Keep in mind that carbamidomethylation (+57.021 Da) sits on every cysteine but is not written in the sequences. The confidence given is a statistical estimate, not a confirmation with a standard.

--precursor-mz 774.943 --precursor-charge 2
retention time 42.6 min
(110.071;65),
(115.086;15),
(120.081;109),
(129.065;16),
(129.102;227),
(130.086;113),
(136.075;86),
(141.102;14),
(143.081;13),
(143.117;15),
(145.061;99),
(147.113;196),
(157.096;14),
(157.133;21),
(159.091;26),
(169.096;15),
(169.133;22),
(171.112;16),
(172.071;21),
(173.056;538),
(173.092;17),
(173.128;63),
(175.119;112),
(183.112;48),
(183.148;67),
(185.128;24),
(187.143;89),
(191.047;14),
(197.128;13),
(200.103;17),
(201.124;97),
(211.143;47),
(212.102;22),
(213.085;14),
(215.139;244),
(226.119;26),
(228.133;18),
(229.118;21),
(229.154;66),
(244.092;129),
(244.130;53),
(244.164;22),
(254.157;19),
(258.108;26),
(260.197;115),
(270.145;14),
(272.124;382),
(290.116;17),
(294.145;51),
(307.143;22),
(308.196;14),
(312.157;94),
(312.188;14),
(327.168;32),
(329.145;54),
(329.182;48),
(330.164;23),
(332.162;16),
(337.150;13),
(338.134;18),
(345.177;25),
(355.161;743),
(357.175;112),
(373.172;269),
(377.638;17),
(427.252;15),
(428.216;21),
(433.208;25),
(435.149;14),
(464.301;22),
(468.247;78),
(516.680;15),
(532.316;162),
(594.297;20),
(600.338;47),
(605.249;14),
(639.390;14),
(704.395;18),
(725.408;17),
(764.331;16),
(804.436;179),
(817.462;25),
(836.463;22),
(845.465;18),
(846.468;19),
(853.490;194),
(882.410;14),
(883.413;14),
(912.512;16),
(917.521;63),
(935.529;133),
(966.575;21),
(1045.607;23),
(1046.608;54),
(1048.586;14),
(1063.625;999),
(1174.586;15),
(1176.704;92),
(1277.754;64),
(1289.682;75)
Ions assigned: y1 at 147.113, y2 at 260.197, y5 at 600.338, y7 at 853.490, y7^2 at 427.252, y8 at 966.575, y9 at 1063.625, y9^2 at 532.316, y10 at 1176.704, y11 at 1277.754, y11^2 at 639.390, b1 at 173.056, b2 at 272.124, b3 at 373.172, b9 at 1046.608, b11 at 1289.682, y1-H2O at 129.102, y1-NH3 at 130.086, y7-NH3 at 836.463, y9-H2O at 1045.607, b3-H2O at 355.161, b4-H2O at 468.247, a1 at 145.061, a2 at 244.130, a3 at 345.177, internal VT-CO at 173.128, internal VT-H2O at 183.112, internal LP-CO at 183.148, internal TL-CO at 187.143, internal TL-H2O at 197.128, internal VT at 201.124, internal LP at 211.143, internal TL at 215.139, internal PQ at 226.119, internal DL at 229.118, internal QD at 244.092, internal PLP at 308.196, internal QDL at 357.175, internal PLPR at 464.301, internal PRPQD at 594.297
Possible sequences: {"(carb)-EVTLPLPRPQDLK": "99%"}
Modified residues: carbamylation on the N-terminus
Molecular formula: C69H117N19O21
Monoisotopic mass: 1547.8671 Da
Explained intensity: 75%
Bonds covered: 10 of 12
From protein: Collagen alpha-1(XII) chain (COL12A1, Q99715)
Protein positions: 1561-1573
Organism: Homo sapiens
Precursor neutral mass: 1547.871 Da
Stretches of unproven order: P7-R8, Q10-D11

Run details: Sample organism: Homo sapiens. Sample details: material: lung tissue; clinical group: lung squamous cell carcinoma tumor; method: label-free LC-MS/MS, Q Exactive, basic reversed-phase fractionation; fraction: bRPLC fraction 12. The proteins underwent trypsin digestion. Dissociation method: HCD.